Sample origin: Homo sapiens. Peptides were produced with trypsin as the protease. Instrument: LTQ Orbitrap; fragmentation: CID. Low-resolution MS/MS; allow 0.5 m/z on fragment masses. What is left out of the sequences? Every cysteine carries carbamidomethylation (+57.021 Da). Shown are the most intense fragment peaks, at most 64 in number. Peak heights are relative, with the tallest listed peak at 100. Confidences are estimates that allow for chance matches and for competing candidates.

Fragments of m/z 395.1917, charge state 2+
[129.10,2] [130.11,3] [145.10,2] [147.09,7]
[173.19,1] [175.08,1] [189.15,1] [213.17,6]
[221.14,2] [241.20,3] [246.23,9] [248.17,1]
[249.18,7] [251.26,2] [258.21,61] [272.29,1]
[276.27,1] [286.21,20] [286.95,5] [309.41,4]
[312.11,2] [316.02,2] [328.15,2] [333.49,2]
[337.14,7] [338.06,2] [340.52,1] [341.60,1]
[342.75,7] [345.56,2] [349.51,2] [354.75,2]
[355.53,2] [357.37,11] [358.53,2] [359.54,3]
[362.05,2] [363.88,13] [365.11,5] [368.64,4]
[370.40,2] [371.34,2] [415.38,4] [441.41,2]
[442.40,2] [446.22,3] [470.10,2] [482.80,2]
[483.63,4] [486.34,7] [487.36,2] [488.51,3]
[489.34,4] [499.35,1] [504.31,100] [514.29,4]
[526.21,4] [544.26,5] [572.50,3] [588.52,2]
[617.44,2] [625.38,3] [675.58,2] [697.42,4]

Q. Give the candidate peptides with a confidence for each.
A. STPEEVK, probable

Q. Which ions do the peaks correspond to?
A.
y1: 147.09
y2: 246.23
y4: 504.31
b3: 286.21
b5: 544.26
y1-H2O: 129.10
y1-NH3: 130.11
y3-H2O: 357.37
y4-H2O: 486.34
b5-H2O: 526.21
b6-H2O: 625.38
a3: 258.21
y3-H2O isotope: 358.53

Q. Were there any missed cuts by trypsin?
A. No, none.

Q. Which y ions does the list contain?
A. y1, y2 and y4.

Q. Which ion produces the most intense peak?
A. The identity of the m/z 504.31 peak is y4: the last 4 residues (EEVK), charge 1+.

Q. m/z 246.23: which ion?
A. Ion y2 is the peak at m/z 246.23: the last 2 residues (VK), charge 1+.